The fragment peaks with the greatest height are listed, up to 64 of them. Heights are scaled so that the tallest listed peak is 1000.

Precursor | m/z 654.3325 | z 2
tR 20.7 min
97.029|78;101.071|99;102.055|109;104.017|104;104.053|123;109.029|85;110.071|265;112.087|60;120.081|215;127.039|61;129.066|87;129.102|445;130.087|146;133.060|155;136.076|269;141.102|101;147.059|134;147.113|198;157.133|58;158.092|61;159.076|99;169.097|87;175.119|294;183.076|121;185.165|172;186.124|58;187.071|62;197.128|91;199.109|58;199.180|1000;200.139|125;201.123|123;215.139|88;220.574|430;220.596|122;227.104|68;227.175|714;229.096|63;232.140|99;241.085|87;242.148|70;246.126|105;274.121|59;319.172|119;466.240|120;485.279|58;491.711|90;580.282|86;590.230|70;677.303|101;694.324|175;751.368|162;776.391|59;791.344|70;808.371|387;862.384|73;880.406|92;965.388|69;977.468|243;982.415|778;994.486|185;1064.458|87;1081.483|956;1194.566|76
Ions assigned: 199.180 is a2 | 1081.483 is y9 | 982.415 is y8 | 227.175 is b2 | 808.371 is y7 | 175.119 is y1 | 120.081 is Imm-F | 694.324 is y6 | 466.240 is y4 | 319.172 is y3 | 246.126 is VC[Propionamide]-CO internal | 677.303 is y6-NH3 | 232.140 is y2 | 491.711 is y8²⁺ | 1064.458 is y9-NH3 | 580.282 is y5 | 1194.566 is y10 | 791.344 is y7-NH3 | 965.388 is y8-NH3 | 158.092 is y1-NH3 | 112.087 is Imm-R-NH3 | 274.121 is VC[Propionamide] internal
Proposed peptides:
* IIVC[Propionamide]NNNFSGR | probable, 90%
Error: +4.0 ppm | Cleavages seen: 10 of 10 | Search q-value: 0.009 | Protein: Ornithine aminotransferase (OAT, Q6LFH8) | Location: 140-150 | Observed mass: 1306.650 Da

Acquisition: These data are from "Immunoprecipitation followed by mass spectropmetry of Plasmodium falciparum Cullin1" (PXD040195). Source species: Plasmodium falciparum 3D7. Cleavage enzyme: trypsin. Spectra were recorded on Q Exactive HF using HCD fragmentation.